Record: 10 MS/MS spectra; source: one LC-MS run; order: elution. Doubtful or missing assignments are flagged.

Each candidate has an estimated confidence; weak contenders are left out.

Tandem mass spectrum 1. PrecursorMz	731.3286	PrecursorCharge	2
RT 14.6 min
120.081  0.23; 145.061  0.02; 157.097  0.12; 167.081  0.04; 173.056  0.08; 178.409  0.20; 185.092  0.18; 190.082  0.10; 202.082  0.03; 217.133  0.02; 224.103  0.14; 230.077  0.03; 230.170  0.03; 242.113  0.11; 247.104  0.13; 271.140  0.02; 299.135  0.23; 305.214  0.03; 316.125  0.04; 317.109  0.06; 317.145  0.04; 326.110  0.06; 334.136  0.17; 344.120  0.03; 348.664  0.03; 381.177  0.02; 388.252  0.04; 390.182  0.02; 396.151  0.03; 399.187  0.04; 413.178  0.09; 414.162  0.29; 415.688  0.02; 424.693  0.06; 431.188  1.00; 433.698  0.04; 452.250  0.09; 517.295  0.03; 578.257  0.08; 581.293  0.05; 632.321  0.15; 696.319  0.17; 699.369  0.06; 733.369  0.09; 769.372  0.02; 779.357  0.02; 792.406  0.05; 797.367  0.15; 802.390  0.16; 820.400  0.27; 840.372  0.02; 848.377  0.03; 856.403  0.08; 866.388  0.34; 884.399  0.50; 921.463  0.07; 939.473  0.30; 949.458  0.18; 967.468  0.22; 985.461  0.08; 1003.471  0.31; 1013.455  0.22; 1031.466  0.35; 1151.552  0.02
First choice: [+304.2071]-M[+15.9949]EDTSFPSGGN, very high
Intensity explained: 79% | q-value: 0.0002 | Source protein: Protein enabled homolog (ENAH, Q8N8S7) | Protein positions: 407-417 | Order taken from the database: G10-N11
Peak labels:
- 120.08: F immonium
- 145.06: internal SG
- 157.10: internal PS-CO
- 167.08: internal PS-H2O
- 173.06: y2-NH3
- 185.09: internal PS
- 190.08: y2
- 202.08: internal SGG
- 224.10: internal PSG-H2O
- 230.08: y3-NH3
- 242.11: internal PSG
- 247.10: y3
- 299.14: internal PSGG
- 305.21: intact tag
- 316.13: y4-H2O
- 317.11: y4-NH3
- 334.14: y4
- 413.18: y5-H2O
- 414.16: y5-NH3
- 431.19: y5
- 452.25: b1
- 517.30: b2-CH4SO
- 578.26: y6
- 581.29: b2
- 632.32: b3-CH4SO
- 696.32: b3
- 733.37: b4-CH4SO
- 769.37: a4
- 779.36: b4-H2O
- 797.37: b4
- 820.40: b5-CH4SO
- 856.40: a5
- 866.39: b5-H2O
- 884.40: b5
- 967.47: b6-CH4SO
- 1003.47: a6
- 1013.46: b6-H2O
- 1031.47: b6
- 1151.55: b8-CH4SO

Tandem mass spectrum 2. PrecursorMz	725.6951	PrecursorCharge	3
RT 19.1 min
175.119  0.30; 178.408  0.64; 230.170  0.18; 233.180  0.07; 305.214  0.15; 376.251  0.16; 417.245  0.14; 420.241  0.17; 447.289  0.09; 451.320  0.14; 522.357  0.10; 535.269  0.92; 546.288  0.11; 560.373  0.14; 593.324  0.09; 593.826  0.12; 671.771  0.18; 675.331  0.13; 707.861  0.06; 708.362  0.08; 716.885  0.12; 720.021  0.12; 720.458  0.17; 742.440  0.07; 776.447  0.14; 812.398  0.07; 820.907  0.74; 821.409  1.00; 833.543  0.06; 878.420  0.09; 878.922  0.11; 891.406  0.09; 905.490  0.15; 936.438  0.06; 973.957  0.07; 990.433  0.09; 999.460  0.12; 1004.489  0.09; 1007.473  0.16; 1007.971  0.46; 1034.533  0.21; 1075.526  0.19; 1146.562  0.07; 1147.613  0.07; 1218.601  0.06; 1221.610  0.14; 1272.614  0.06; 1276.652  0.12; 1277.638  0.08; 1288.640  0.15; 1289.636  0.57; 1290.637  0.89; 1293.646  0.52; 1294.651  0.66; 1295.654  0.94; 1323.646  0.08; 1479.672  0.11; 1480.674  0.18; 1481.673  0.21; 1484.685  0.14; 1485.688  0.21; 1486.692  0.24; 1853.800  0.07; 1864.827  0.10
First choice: [+304.2071]-DDPENDNSELPTAK[+304.2071], carrying a sodium ion in place of a proton (+21.982 Da) at an undetermined site, high
Source protein: Ubiquitin carboxyl-terminal hydrolase 7 (USP7, Q93009) | Protein positions: 771-784
Peak labels:
- 305.21: intact tag
- 420.24: b1
- 451.32: y1
- 522.36: y2
- 535.27: b2
- 593.32: y8^2
- 593.83: y8^2 13C
- 707.86: y10^2
- 708.36: y10^2 13C
- 720.02: parent-NH3^3
- 720.46: y4
- 812.40: y12-NH3^2
- 820.91: y12^2
- 821.41: y12^2 13C
- 833.54: y5
- 878.42: y13^2
- 878.92: y13^2 13C
- 990.43: b6

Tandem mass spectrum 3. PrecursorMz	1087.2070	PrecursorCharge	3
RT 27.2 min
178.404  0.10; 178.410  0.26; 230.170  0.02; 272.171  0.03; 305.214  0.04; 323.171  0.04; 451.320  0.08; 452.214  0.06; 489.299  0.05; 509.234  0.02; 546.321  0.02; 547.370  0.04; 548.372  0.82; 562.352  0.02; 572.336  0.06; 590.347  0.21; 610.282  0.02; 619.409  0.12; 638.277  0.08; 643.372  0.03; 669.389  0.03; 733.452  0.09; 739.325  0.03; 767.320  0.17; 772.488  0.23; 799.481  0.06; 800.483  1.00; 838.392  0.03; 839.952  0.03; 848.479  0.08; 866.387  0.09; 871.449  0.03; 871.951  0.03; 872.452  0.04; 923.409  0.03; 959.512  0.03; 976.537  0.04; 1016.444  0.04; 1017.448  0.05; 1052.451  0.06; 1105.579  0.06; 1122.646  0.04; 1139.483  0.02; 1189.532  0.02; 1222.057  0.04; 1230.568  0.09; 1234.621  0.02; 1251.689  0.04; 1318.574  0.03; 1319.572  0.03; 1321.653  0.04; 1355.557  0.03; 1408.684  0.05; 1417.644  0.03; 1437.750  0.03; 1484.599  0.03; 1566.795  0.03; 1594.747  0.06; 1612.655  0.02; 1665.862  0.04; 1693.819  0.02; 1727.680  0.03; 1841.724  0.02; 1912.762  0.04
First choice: [+304.2071]-PSTPIPPQEGEEVGESSEEQDNAPK[+304.2071], very high
Intensity explained: 71% | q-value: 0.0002 | Source protein: Tight junction protein 2 (TJP2, Q9UDY2) | Protein positions: 1052-1076 | Order taken from the database: P1-S2, P4-I5, P6-Q8, G10-E11, G14-E15
Peak labels:
- 305.21: intact tag
- 323.17: internal PPQ
- 451.32: y1
- 452.21: internal PPQE
- 489.30: b2
- 509.23: internal PPQEG
- 548.37: y2
- 562.35: a3
- 572.34: b3-H2O
- 590.35: b3
- 619.41: y3
- 638.28: internal PPQEGE
- 669.39: b4-H2O
- 733.45: y4
- 772.49: a5
- 800.48: b5
- 848.48: y5
- 959.51: y6-NH3
- 976.54: y6
- 1105.58: y7
- 1122.65: b8
- 1222.06: y20-NH3^2
- 1230.57: y20^2
- 1234.62: y8
- 1251.69: b9
- 1321.65: y9
- 1408.68: y10
- 1437.75: b11
- 1566.80: b12
- 1594.75: y12
- 1665.86: b13
- 1693.82: y13

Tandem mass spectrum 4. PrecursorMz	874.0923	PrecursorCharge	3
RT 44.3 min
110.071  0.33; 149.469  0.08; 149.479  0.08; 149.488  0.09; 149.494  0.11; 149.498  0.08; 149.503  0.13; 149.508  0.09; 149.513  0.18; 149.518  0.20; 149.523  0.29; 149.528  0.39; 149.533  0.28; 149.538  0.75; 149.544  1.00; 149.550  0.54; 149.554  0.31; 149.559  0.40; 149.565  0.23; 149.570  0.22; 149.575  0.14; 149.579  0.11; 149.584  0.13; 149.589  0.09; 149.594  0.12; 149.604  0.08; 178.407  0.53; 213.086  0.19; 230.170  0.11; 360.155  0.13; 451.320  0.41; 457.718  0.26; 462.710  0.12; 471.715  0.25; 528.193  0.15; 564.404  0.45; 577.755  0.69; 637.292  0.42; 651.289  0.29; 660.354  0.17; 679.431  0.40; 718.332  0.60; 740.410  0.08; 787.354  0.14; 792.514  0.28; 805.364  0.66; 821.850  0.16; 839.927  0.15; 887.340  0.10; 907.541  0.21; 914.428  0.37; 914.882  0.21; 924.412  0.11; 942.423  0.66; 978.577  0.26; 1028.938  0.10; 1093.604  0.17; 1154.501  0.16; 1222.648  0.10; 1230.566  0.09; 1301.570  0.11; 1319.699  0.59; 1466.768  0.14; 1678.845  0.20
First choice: [+304.2071]-D[-18.0106]GSGDSHPDFPEDADIDLK[+304.2071], very low / [+304.2071]-DGSGD[-18.0106]SHPDFPEDADIDLK[+304.2071], very low / [+304.2071]-DGS[-18.0106]GDSHPDFPEDADIDLK[+304.2071], very low
Source protein: Peptidyl-prolyl cis-trans isomerase D (PPID, Q08752) | Protein positions: 196-214
Peak labels, assuming the first:
- 110.07: H immonium
- 213.09: internal PD
- 360.16: internal PDF
- 451.32: y1
- 462.71: b7-H2O^2
- 471.72: b7^2
- 528.19: internal PEDAD
- 564.40: y2
- 577.76: b9^2
- 651.29: b10^2
- 660.35: y9^2
- 679.43: y3
- 718.33: b5
- 787.35: b6-H2O
- 792.51: y4
- 805.36: b6
- 821.85: b13^2
- 839.93: y12^2
- 907.54: y5
- 914.43: a7
- 914.88: b15^2
- 924.41: b7-H2O
- 942.42: b7
- 978.58: y6
- 1028.94: b17^2
- 1093.60: y7
- 1154.50: b9
- 1222.65: y8
- 1301.57: b10
- 1319.70: y9
- 1466.77: y10
- 1678.85: y12

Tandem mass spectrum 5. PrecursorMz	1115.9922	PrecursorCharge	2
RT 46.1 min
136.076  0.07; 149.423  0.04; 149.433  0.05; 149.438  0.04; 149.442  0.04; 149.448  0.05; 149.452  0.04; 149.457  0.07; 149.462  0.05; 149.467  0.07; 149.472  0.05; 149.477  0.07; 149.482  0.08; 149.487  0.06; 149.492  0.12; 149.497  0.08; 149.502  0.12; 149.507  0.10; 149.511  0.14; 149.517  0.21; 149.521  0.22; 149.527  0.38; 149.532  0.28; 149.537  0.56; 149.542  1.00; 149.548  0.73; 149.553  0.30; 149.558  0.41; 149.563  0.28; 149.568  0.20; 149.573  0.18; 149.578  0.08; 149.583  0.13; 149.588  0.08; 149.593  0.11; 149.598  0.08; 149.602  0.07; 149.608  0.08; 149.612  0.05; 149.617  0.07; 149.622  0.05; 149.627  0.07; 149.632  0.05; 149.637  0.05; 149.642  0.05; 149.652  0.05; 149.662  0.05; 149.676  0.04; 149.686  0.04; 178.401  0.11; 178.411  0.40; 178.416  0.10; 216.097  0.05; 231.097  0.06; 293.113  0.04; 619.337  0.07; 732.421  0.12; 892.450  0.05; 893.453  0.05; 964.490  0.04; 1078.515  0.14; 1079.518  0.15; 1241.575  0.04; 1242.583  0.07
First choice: [+304.2071]-GQELC[+57.0215]ADYSENTFTEY, moderate
Peak labels:
- 136.08: Y immonium
- 293.11: y2-H2O
- 619.34: b3
- 732.42: b4
- 892.45: b5
- 893.45: b5 13C
- 1078.52: b7
- 1079.52: b7 13C
- 1241.58: b8

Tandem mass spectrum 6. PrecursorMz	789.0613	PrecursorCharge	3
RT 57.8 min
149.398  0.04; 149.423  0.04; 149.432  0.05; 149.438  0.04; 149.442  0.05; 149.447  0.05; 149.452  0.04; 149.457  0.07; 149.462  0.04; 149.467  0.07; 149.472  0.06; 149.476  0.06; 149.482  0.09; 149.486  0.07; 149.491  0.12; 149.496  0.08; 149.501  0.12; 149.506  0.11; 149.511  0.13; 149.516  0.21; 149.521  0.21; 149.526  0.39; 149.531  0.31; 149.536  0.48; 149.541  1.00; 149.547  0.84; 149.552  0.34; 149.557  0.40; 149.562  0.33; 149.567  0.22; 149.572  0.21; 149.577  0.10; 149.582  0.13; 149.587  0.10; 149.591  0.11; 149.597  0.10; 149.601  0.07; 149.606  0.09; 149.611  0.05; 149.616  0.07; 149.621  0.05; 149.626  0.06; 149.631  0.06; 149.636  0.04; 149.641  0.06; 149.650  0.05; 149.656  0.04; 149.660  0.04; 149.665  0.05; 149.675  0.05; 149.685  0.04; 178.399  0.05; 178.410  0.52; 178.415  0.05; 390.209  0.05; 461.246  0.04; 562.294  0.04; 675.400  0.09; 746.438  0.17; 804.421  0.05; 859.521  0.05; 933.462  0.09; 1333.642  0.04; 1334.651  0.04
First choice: [+304.2071]-AEGLALDDEDVEELTASQR, high
Intensity explained: 7% | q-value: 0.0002 | Source protein: DNA replication licensing factor MCM2 (MCM2, P49736) | Protein positions: 92-110 | Order taken from the database: A1-L4, D7-D10, E13-L14, S17-R19
Peak labels:
- 390.21: y3
- 461.25: y4
- 562.29: y5
- 675.40: b4
- 746.44: b5
- 804.42: y7
- 859.52: b6
- 933.46: y8
- 1333.64: b10
- 1334.65: b10 13C

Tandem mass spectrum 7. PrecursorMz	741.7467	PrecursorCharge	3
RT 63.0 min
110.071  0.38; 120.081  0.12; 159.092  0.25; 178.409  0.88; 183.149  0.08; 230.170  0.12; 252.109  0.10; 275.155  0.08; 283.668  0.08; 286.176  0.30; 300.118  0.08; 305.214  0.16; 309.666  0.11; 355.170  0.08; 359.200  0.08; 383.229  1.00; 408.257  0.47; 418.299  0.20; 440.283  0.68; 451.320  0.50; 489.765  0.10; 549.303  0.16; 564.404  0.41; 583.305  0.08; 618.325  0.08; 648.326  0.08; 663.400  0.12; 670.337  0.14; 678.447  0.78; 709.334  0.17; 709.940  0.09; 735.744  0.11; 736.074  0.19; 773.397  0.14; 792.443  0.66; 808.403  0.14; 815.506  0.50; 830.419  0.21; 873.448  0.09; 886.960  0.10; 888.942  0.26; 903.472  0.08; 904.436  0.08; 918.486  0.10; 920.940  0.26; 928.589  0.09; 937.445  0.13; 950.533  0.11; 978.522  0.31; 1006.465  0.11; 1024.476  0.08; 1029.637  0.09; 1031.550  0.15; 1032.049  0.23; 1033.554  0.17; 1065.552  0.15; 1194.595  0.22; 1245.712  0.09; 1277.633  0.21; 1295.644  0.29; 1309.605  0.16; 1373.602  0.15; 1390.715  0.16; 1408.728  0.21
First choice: [+304.2071]-IGSTEWSETLHNLK[+304.2071], very high
Intensity explained: 52% | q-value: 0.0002 | Source protein: S-methyl-5'-thioadenosine phosphorylase (MTAP, Q13126) | Protein positions: 258-271 | Order taken from the database: G2-T4
Peak labels:
- 110.07: H immonium
- 159.09: W immonium
- 252.11: internal HN
- 305.21: intact tag
- 408.26: y4^2
- 418.30: b1
- 451.32: y1
- 564.40: y2
- 663.40: b4
- 678.45: y3
- 735.74: parent-H2O^3
- 736.07: parent-NH3^3
- 773.40: b11^2
- 792.44: b5
- 815.51: y4
- 830.42: b12^2
- 886.96: b13^2
- 903.47: y13^2
- 928.59: y5
- 950.53: a6
- 978.52: b6
- 1029.64: y6
- 1065.55: b7
- 1194.60: b8
- 1245.71: y8
- 1277.63: b9-H2O
- 1295.64: b9
- 1390.72: b10-H2O
- 1408.73: b10

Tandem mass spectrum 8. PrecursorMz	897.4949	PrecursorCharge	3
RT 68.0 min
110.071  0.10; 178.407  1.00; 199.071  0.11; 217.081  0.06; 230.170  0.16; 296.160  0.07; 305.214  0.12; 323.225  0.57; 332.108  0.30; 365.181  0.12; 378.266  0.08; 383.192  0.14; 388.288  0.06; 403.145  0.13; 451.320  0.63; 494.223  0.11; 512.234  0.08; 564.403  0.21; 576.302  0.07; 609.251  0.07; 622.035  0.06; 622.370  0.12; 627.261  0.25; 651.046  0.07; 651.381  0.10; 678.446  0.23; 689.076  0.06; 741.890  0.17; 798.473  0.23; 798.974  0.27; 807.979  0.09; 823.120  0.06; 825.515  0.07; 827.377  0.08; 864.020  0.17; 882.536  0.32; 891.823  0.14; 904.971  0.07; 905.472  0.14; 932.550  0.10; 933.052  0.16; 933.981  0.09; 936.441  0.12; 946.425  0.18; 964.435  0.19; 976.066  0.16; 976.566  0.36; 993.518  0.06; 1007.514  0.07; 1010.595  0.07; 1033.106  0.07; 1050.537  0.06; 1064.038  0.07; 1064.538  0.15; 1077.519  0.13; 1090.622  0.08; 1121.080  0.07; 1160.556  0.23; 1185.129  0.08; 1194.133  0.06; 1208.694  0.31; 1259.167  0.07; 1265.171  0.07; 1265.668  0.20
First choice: [+304.2071]-Q[-17.0265]LASEDISHITPTQGFNIK[+304.2071], very low
Peak labels:
- 110.07: H immonium
- 305.21: intact tag
- 332.11: internal SED
- 403.15: internal ASED
- 451.32: y1
- 564.40: y2
- 678.45: y3
- 741.89: b11^2
- 825.52: y4
- 882.54: y5
- 891.82: parent-NH3^3
- 904.97: b14^2
- 905.47: b14^2 13C
- 1010.60: y6
- 1064.04: b17^2
- 1064.54: b17^2 13C
- 1208.69: y8

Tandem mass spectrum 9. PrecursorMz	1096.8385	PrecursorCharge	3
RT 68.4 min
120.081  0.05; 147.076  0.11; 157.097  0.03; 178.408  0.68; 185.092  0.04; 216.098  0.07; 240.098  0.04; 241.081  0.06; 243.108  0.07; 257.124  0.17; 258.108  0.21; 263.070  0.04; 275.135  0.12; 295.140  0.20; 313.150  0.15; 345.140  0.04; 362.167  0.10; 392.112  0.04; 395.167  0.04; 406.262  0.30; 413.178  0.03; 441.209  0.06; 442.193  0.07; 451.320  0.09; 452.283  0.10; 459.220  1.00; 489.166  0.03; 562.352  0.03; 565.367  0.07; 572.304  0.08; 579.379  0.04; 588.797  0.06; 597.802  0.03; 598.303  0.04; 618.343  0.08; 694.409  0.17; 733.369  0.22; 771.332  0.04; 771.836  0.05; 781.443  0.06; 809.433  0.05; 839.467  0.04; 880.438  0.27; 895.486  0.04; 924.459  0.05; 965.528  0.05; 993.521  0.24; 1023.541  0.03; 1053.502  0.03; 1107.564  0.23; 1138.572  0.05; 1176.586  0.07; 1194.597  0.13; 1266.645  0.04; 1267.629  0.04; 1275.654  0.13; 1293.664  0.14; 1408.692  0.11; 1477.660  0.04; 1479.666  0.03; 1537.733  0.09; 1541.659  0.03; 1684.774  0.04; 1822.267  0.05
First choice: [+304.2071]-TPDDFLNSVDEM[+15.9949]DTGDTINQSTLPSQQ, very high
Intensity explained: 68% | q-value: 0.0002 | Source protein: Transcriptional coactivator YAP1 (YAP1, P46937) | Protein positions: 412-438 | Order taken from the database: P2-D3, D13-T22
Peak labels:
- 120.08: F immonium
- 147.08: y1
- 157.10: internal PS-CO
- 185.09: internal PS
- 216.10: internal QS
- 243.11: internal NQ
- 257.12: y2-H2O
- 258.11: y2-NH3
- 263.07: internal M[+15.9949]D
- 275.14: y2
- 295.14: internal PSQ-H2O
- 313.15: internal PSQ
- 345.14: y3-NH3
- 362.17: y3
- 392.11: internal DEM[+15.9949]
- 406.26: b1
- 441.21: y4-H2O
- 442.19: y4-NH3
- 459.22: y4
- 572.30: y5
- 618.34: b3
- 733.37: b4
- 880.44: b5
- 965.53: a6
- 993.52: b6
- 1107.56: b7
- 1176.59: b8-H2O
- 1194.60: b8
- 1275.65: b9-H2O
- 1293.66: b9
- 1408.69: b10
- 1537.73: b11
- 1684.77: b12

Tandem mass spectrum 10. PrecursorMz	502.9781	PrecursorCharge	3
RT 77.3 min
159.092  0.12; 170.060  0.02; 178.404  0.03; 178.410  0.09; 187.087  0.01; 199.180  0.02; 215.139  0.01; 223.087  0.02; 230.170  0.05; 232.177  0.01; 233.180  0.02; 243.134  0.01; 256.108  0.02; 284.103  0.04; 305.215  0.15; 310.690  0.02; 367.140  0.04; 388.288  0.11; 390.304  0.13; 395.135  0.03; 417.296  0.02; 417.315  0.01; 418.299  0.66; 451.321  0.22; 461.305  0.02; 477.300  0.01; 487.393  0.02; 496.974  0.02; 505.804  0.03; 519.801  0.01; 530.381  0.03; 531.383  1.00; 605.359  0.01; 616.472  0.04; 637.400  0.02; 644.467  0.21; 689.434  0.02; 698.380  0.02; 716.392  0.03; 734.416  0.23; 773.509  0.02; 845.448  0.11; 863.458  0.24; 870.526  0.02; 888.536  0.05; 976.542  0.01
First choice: [+304.2071]-ILIED[-18.0106]WK[+304.2071], high
Intensity explained: 82% | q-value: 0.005 | Source protein: Glucosidase 2 subunit beta (PRKCSH, P14314) | Protein positions: 143-149 | Order taken from the database: none
Peak labels:
- 159.09: W immonium
- 215.14: internal IE-CO
- 243.13: internal IE
- 256.11: internal D[-18.0106]W-CO
- 284.10: internal D[-18.0106]W
- 305.22: intact tag
- 310.69: y2-NH3^2
- 390.30: a1
- 418.30: b1
- 451.32: y1
- 496.97: parent-H2O^3
- 531.38: b2
- 616.47: a3
- 637.40: y2
- 644.47: b3
- 734.42: y3
- 773.51: b4
- 845.45: y4-H2O
- 863.46: y4
- 870.53: b5
- 976.54: y5

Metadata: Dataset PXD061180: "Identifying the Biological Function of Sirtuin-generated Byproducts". This sample is of Homo sapiens origin. Sample conditions: strain: HCT116; material: cell lysate; extract: soluble fraction after 48-58 °C heat gradient; multiplexed treatments: water control, O-acetyl-ADP-ribose, ADP-ribose, nicotinamide, NAD, AMP (1 mM each). Peptides were generated by digestion with trypsin. Run on Orbitrap Fusion Lumos, fragmented with HCD.